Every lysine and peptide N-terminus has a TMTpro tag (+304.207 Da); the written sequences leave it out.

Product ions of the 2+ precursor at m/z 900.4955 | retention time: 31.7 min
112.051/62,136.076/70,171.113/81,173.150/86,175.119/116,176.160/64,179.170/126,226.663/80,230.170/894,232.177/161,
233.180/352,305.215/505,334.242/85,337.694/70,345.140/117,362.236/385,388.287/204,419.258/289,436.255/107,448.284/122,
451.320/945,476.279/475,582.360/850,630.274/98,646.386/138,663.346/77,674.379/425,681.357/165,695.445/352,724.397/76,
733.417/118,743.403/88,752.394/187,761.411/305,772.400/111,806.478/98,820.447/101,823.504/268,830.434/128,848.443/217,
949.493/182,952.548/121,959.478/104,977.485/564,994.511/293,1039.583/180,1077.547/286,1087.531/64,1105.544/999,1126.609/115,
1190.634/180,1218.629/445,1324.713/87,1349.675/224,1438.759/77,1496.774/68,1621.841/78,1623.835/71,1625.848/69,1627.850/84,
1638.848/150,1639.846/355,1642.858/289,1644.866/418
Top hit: GGGPTSSEQIMK, 0.99
Modified residues: only the fixed ones; Explained intensity: 66%; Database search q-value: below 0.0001; Source protein: Apoptosis regulator BAX (BAX, Q07812); Residues: 10-21; Order taken from the database: P4-T5
Peak annotations: tag ion 305.215; a1 334.242; int SEQ 345.140; b1 362.236; b2 419.258; a3 448.284; y1 451.320; b3 476.279; y2 582.360; int PTSSEQ 630.274; a5 646.386; b5 674.379; y3 695.445; a6 733.417; b6-H2O 743.403; b6 761.411; y4-NH3 806.478; a7 820.447; y4 823.504; b7-H2O 830.434; b7 848.443; a8 949.493; y5 952.548; b8-H2O 959.478; b8 977.485; y6 1039.583; a9 1077.547; b9-H2O 1087.531; b9 1105.544; y7 1126.609; a10 1190.634; b10 1218.629; y9 1324.713; b11 1349.675; y11 1438.759

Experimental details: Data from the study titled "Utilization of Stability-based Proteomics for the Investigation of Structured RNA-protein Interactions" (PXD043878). Sample species: Homo sapiens. Conditions of this sample: strain: LNCaP; material: nuclear lysate. The proteins underwent trypsin digestion. The mass spectrometer used was Orbitrap Exploris 480, with HCD as the fragmentation method.